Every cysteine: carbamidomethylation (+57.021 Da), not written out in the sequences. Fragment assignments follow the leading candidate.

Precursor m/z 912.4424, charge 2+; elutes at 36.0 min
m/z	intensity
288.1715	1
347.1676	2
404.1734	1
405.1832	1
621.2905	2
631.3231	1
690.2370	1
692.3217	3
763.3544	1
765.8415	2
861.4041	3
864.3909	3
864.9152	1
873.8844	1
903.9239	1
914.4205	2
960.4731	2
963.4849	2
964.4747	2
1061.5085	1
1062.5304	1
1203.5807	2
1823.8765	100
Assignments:
* 347.1676 = y3
* 621.2905 = b5
* 631.3231 = y6
* 692.3217 = b6
* 763.3544 = b7
* 861.4041 = y8
* 903.9239 = parent-NH3++
* 960.4731 = y9
* 963.4849 = b9
* 1061.5085 = y10
* 1203.5807 = y12
* 1823.8765 = parent
Top candidate: KYEAEAATVTEAVNGDR
Match confidence: 90%
Chemical formula: C76H122N22O30; Theoretical neutral mass: 1822.8697 Da; Matched intensity: 88%; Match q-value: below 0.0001; Precursor neutral mass: 1822.870 Da; Stretches of unproven order: K1-E5, T10-E11, A12-N14, G15-R17

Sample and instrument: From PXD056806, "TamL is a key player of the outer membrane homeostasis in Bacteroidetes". Sample organism: Flavobacterium johnsoniae. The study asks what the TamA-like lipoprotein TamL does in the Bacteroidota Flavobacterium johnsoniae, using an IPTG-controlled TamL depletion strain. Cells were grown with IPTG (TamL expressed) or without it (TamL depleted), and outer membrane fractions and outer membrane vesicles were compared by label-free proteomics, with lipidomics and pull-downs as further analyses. Sample conditions: medium: CYE medium. The digestion used trypsin. Recorded on timsTOF Pro.